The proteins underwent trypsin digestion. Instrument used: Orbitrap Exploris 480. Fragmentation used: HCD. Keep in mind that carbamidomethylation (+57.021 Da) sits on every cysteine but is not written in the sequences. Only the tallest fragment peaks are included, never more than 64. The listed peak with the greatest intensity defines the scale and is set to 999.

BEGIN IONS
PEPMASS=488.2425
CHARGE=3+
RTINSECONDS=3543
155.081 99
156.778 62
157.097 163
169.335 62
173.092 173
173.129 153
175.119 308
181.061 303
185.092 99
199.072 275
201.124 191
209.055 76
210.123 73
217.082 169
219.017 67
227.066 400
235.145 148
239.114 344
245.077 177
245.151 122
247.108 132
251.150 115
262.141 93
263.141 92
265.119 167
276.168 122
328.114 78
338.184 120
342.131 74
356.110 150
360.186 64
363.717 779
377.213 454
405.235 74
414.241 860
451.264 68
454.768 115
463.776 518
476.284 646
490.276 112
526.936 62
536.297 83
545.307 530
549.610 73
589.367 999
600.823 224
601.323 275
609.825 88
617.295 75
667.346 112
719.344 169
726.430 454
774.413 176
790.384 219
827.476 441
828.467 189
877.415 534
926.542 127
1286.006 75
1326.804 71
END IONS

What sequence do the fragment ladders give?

Since the precursor at m/z 488.2425 has charge 3+, its neutral mass is 1461.706 Da.

y ladder from the C-terminus, baseline water + proton = 19.018:
y1 175.119: +156.101 = R
y2 276.168: +101.049 = T
y3 377.213: +101.045 = T
y4 476.284: +99.071 = V
y5 589.367: +113.083 = L/I
y6 726.430: +137.063 = H
y7 827.476: +101.046 = T
y8 926.542: +99.066 = V
From the end of the y ladder to the whole peptide (MH+): 536.17 = an unresolved gap

Partial sequence: [gap 536.17]VTHLVTTR. Each L may be isoleucine.

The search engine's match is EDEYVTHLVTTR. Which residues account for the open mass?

EDEY accounts for the 536.17 gap (calc. 536.175).
The whole peptide comes to 1461.710 Da, against 1461.706 measured.

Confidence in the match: 0.99
What each peak is: {"y5": 589.367, "y7^2": 414.241, "y6^2": 363.717, "y4": 476.284, "y9^2": 545.307, "y8^2": 463.776, "y3": 377.213, "y6": 726.430, "y7": 827.476, "b2-H2O": 227.066, "int. TH": 239.114, "y1": 175.119, "y10-H2O^2 isotope": 601.323, "y10-H2O^2": 600.823, "int. VT": 201.124, "b2": 245.077, "a2": 217.082, "int. VT-CO": 173.129, "b3-H2O": 356.110, "int. YV-CO": 235.145, "y8": 926.542, "y2": 276.168, "int. VTH": 338.184, "y8-H2O^2": 454.768, "int. HL": 251.150, "y11^2": 667.346, "int. YV": 263.141, "y10^2": 609.825, "y9-H2O^2": 536.297, "y7-H2O^2": 405.235, "int. VTHL": 451.264, "y3-NH3": 360.186}